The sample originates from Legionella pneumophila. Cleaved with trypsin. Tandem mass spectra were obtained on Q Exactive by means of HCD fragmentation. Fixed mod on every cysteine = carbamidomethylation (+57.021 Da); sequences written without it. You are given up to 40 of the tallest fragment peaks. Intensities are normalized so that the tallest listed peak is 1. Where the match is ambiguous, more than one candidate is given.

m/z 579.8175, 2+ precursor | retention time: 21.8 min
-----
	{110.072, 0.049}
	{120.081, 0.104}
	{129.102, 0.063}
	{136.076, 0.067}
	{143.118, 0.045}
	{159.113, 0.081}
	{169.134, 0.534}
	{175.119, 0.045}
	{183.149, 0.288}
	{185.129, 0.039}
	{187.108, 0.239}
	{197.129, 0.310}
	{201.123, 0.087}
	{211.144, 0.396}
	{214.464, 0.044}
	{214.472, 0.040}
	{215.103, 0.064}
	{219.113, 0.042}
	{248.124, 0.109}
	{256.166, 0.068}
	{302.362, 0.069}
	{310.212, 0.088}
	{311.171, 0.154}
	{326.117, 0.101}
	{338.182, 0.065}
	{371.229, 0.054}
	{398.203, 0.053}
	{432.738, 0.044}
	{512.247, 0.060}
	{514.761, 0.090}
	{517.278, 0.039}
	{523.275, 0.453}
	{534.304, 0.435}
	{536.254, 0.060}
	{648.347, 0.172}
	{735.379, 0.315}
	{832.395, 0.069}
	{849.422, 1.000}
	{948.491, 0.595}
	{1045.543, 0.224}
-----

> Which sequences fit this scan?
1. LPVNSNPVRY 99%

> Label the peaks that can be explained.
849.42 is y7, 948.49 is y8, 169.13 is internal PV-CO, 523.28 is y9^2+, 534.30 is y4, 211.14 is b2, 735.38 is y6, 197.13 is internal PV, 183.15 is a2, 1045.54 is y9, 648.35 is y5, 311.17 is internal PVN, 514.76 is y9-NH3^2+, 310.21 is b3, 832.40 is y7-NH3, 136.08 is Imm-Y, 338.18 is y2, 512.25 is internal PVNSN, 398.20 is internal PVNS, 517.28 is y4-NH3

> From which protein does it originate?
Small ribosomal subunit protein uS14 (rpsN, Q5ZYN0), residues 50 to 59.

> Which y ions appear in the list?
y2, y4, y5, y6, y7, y8 and y9.

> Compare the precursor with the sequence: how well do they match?
That is an error of +1.0 ppm, since the calculated m/z is 579.8169.

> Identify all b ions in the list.
b2 and b3.